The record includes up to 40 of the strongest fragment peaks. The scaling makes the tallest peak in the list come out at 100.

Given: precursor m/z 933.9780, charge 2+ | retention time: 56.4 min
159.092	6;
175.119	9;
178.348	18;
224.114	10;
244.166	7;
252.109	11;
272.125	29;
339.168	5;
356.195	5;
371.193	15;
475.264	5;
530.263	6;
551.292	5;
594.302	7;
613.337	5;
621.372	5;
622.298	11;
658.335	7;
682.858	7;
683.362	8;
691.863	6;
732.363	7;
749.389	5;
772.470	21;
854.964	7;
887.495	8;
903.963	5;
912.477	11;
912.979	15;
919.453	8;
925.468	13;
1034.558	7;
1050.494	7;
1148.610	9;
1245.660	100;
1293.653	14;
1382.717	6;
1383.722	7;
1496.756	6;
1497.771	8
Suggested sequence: (+43.01)-DLVNHPNFDAIIAAGTR
Estimated confidence: strong
Molecular formula: C81H127N25O26 | Calculated mass: 1865.9384 Da | Precursor error: +1.6 ppm | Matched intensity: 70% | Observed mass: 1865.941 Da
Marked peaks:
175.12	y1
224.11	internal NH-CO
252.11	internal NH
272.13	b2
371.19	b3
475.26	y5
594.30	a5
622.30	b5
682.86	y13-H2O 2+
683.36	y13-H2O 2+ M+1
691.86	y13 2+
732.36	b13 2+
772.47	y8
854.96	y16 2+
887.50	y9
925.47	precursor-NH3 2+
1034.56	y10
1148.61	y11
1245.66	y12
1382.72	y13
1383.72	y13 M+1
1496.76	y14
1497.77	y14 M+1

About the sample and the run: Sample organism: Arabidopsis thaliana. The sample: material: whole seedlings; time: 11 days old. Digest: trypsin. For these measurements the instrument was Orbitrap Fusion Lumos and fragmentation was done by HCD.